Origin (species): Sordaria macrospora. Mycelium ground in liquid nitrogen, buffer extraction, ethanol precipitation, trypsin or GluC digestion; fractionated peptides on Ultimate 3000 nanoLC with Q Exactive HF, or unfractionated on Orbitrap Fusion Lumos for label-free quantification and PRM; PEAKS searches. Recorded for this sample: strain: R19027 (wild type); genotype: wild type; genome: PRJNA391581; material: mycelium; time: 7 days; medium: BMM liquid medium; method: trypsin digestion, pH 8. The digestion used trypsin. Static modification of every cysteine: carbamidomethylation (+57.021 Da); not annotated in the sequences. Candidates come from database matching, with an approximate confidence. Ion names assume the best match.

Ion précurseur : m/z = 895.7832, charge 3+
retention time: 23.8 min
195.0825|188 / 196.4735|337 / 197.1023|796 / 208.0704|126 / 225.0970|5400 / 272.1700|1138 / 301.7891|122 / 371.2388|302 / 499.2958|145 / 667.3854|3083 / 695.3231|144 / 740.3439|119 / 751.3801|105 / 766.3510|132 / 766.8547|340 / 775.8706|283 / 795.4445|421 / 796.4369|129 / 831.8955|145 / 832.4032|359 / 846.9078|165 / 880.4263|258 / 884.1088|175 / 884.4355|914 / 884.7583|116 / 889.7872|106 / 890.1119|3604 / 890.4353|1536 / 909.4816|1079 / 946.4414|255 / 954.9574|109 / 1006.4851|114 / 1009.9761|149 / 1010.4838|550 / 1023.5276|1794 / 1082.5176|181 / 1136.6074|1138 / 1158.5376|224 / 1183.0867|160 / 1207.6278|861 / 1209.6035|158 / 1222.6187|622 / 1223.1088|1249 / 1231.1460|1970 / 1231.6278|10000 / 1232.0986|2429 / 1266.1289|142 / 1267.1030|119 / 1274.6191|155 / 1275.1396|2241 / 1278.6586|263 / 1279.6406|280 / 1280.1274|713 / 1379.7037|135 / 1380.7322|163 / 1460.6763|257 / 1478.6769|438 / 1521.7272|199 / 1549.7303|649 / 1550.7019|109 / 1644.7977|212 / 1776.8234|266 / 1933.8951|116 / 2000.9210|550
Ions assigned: y(2) (272.1700), y(3) (371.2388), y(4) (499.2958), y(6) (667.3854), y(7) (795.4445), y(8) (909.4816), y(9) (1023.5276), y(10) (1136.6074), b(2) (225.0970), b(7) (751.3801), b(15) (1478.6769), b(16) (1549.7303), b(20)++ (1009.9761), y(24)-NH3++ (1222.6187), y(25)-NH3++ (1266.1289), b(14)-H2O++ (695.3231), b(15)-H2O (1460.6763), b(16)-H2O++ (766.3510), b(16)-NH3++ (766.8547), b(17)-H2O (1644.7977), b(18)-NH3++ (880.4263), b(20)-H2O (2000.9210), a(2) (197.1023), a(16) (1521.7272), prec-H2O+++ (889.7872), prec-NH3+++ (890.1119)
Assignment: HSPTATRPSANGETAALNNQPAQVPR
Match probability: 0.90
Mods: none
Matched intensity: 46%
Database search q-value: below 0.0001
Source protein: Aquaporin (SMACR_08513, A0A8S8ZNA3)
Protein positions: 383-408
Neutral mass: 2684.328 Da
Order not shown by the fragments: H1-S2, P3-R7, P8-A15, P21-A22, P25-R26